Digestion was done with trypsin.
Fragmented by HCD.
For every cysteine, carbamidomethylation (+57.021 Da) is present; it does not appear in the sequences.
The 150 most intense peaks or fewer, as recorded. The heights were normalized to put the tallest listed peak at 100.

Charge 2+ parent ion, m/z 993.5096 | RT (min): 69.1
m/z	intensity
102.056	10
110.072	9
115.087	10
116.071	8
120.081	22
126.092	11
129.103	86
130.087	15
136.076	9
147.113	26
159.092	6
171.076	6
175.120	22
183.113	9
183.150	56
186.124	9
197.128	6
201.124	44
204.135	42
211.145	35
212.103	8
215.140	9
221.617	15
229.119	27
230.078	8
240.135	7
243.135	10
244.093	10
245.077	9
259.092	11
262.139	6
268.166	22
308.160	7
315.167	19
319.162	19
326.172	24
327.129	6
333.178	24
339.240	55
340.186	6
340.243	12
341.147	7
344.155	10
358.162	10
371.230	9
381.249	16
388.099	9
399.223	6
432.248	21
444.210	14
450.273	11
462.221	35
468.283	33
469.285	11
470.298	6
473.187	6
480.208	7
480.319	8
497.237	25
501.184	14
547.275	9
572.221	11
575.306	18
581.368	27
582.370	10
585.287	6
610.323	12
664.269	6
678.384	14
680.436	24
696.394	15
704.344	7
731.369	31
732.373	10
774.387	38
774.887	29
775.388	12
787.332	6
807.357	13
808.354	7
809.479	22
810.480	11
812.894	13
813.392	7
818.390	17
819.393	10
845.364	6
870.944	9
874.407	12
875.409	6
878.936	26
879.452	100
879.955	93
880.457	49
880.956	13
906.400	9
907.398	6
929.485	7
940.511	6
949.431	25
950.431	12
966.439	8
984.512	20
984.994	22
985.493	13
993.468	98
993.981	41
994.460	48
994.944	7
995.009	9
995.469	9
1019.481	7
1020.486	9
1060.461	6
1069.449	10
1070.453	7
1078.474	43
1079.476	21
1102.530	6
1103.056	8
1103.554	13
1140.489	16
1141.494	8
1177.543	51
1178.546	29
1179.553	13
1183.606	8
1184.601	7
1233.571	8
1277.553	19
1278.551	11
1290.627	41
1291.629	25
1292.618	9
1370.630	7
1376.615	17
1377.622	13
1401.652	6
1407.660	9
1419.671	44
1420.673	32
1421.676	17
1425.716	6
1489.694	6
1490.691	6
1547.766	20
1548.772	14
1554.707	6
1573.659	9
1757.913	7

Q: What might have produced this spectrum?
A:
1. EVPIKEIVEMNEIEEGK, probability 99%

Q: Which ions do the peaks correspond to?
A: a1 102.056; y1-H2O 129.103; y1-NH3 130.087; y1 147.113; int PI-CO 183.150; y2-H2O 186.124; int VP 197.128; a2 201.124; y2 204.135; int PI 211.145; int EI-CO 215.140; b2 229.119; int EI 243.135; int NE 244.093; int EE 259.092; b3-H2O 308.160; y3-H2O 315.167; b3 326.172; y3 333.178; int PIK 339.240; int PIK isotope 340.243; int IKE 371.230; y4-H2O 444.210; y4 462.221; int PIKE 468.283; int PIKE isotope 469.285; int KEIV 470.298; y5 575.306; int PIKEI 581.368; int PIKEI isotope 582.370; b6-H2O 678.384; int PIKEIV 680.436; b6 696.394; y6 704.344; y13^2+ 774.387; y13^2+ isotope 774.887; y13^2+ 2nd isotope 775.388; b7 809.479; b7 isotope 810.480; y7 818.390; y7 isotope 819.393; y15-NH3^2+ 870.944; y15^2+ 879.452; y15^2+ isotope 879.955; y15^2+ 2nd isotope 880.457; y15^2+ 3rd isotope 880.956; y8 949.431; y8 isotope 950.431; precursor-H2O^2+ 984.512; precursor-NH3^2+ 984.994; precursor-NH3^2+ isotope 985.493; y9-H2O 1060.461; y9 1078.474; y9 isotope 1079.476; y10 1177.543; y10 isotope 1178.546; y10 2nd isotope 1179.553; y11 1290.627; y11 isotope 1291.629; y12-H2O 1401.652; y12 1419.671; y12 isotope 1420.673; y12 2nd isotope 1421.676; y13 1547.766; y13 isotope 1548.772; y15 1757.913

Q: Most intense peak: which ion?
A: The peak at m/z 879.452 is the ion y15^2+, which here means the last 15 residues (PIKEIVEMNEIEEGK), charge 2+.

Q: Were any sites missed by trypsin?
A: The number of missed sites is 1: after K5.